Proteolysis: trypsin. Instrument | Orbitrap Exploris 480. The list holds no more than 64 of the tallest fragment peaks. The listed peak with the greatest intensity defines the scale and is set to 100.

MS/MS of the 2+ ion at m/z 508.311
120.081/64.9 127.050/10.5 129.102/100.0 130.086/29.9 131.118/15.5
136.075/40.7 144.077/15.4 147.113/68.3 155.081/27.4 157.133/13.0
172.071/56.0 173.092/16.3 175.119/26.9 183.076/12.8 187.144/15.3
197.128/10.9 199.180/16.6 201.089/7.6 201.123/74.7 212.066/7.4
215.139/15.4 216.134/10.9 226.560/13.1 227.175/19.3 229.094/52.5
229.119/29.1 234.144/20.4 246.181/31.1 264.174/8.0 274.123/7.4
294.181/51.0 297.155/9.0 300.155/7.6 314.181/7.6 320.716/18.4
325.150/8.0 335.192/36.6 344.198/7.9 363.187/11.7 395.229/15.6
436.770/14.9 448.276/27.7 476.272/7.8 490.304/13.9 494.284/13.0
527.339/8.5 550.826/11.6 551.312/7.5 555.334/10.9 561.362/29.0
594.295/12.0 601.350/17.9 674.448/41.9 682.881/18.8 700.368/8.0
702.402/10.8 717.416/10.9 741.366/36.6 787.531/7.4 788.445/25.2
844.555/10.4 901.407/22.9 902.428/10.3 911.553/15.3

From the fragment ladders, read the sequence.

Precursor m/z 508.311 at 2+ works out to 1014.607 Da neutral mass.

Beginning at water plus a proton (19.018), read the y ions from the C-terminus:
y1 147.113: +128.095 = K
y2 234.144: +87.031 = S
y3 335.192: +101.048 = T
y4 448.276: +113.084 = L/I
y5 561.362: +113.086 = L/I
y6 674.448: +113.086 = L/I
y7 787.531: +113.083 = L/I
y8 844.555: +57.024 = G
Last y -> MH+ (whole peptide): 171.06 = possibly G + N

The b series is read from the N-terminus and starts from a proton (1.007):
b2 172.071: +171.064 = possibly G + N
b3 229.094: +57.023 = G

Sequence with mass gaps: [171.064 Da]GLLLLTSK. I and L are not distinguished.

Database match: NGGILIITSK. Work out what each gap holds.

The gap of 171.064 is NG, calculated 171.064.
Total: 1014.607 Da calculated, 1014.607 Da from the precursor.

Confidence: 99%
What each peak is: 129.102 [y1-H2O] | 130.086 [y1-NH3] | 144.077 [a2] | 147.113 [y1] | 172.071 [b2] | 212.066 [b3-NH3] | 216.134 [y2-H2O] | 229.094 [b3] | 234.144 [y2] | 325.150 [b4-NH3] | 335.192 [y3] | 448.276 [y4] | 551.312 [b6-NH3] | 561.362 [y5] | 674.448 [y6] | 787.531 [y7] | 844.555 [y8]
Probably mixed in: DLALQISEK, charge 2, m/z 508.78; its peaks: 229.119 [b2] | 300.155 [b3] | 363.187 [y3] | 476.272 [y4] | 717.416 [y6]